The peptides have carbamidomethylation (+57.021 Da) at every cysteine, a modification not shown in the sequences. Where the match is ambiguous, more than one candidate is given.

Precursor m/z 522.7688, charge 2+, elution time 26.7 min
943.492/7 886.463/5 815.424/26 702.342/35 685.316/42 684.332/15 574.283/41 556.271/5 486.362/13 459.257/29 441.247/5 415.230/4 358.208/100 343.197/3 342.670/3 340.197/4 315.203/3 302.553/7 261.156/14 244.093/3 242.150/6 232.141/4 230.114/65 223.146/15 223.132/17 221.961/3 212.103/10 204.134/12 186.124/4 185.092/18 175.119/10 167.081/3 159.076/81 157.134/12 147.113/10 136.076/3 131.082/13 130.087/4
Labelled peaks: 147.113 [y1 +K]; 204.134 [y2 +G]; 261.156 [y3 +G]; 358.208 [y4 +P]; 459.257 [y5 +T]; 574.283 [y6 +D]; 702.342 [y7 +Q]; 815.424 [y8 +L]; 886.463 [y9 +A]; 943.492 [y10 +G]; 159.076 [b2 +TG]; 230.114 [b3 +A]; 343.197 [b4 +L]; 130.087 [y1-NH3]; 186.124 [y2-H2O]; 340.197 [y4-H2O]; 441.247 [y5-H2O]; 556.271 [y6-H2O]; 684.332 [y7-H2O]; 685.316 [y7-NH3]; 342.670 [y7-H2O²⁺]; 212.103 [b3-H2O]; 131.082 [a2]; 315.203 [a4]; 242.150 [int(LQ)]; 244.093 [int(QD)]
Suggested sequence: TGALQDTPGGK [0.99]
Mods: none
Molecular formula: C43H73N13O17
Precursor mass error: -1.6 ppm
Share of listed intensity explained: 83%
Bond coverage: 10 of 10
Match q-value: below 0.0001
Protein: NAD(P)-binding domain-containing protein (KK1_018244, A0A151T9F5)
Protein's organism: Cajanus cajan

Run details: The sample was obtained from Cajanus cajan. Experimental condition: material: leaf. The sample was digested using trypsin. The data come from Q Exactive HF.